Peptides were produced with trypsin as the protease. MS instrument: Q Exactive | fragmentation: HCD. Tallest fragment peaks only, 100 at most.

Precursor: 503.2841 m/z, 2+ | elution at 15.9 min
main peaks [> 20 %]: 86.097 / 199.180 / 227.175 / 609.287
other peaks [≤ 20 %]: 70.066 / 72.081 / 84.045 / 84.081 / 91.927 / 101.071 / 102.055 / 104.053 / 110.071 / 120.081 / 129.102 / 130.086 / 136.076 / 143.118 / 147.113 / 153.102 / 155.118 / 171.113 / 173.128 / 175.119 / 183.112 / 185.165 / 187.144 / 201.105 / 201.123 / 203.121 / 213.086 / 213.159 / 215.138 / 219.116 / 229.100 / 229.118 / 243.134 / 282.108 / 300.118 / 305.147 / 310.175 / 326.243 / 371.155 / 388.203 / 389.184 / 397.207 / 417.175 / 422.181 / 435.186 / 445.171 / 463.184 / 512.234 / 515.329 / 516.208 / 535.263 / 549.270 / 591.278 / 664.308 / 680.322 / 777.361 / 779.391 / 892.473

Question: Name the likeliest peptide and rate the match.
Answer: ILVAPDSYK (prob. 99%)

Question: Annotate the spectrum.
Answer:
y1 147.11
y2 310.18
y3 397.21
y4 512.23
y5 609.29
y5^2 305.15
y6 680.32
y7 779.39
y8 892.47
b2 227.18
b3 326.24
y1-H2O 129.10
y1-NH3 130.09
y5-H2O 591.28
a2 199.18
int. VA-CO 143.12
int. VA 171.11
int. LV-CO 185.17
int. PD 213.09
int. LV 213.16
int. PDS-H2O 282.11
int. PDS 300.12
int. APDS 371.16
int. PDSY 463.18
imm(P) 70.07
imm(V) 72.08
imm(K-NH3) 84.08
imm(L/I) 86.10
imm(Y) 136.08

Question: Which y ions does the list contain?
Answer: y1, y2, y3, y4, y5, y6, y7 and y8.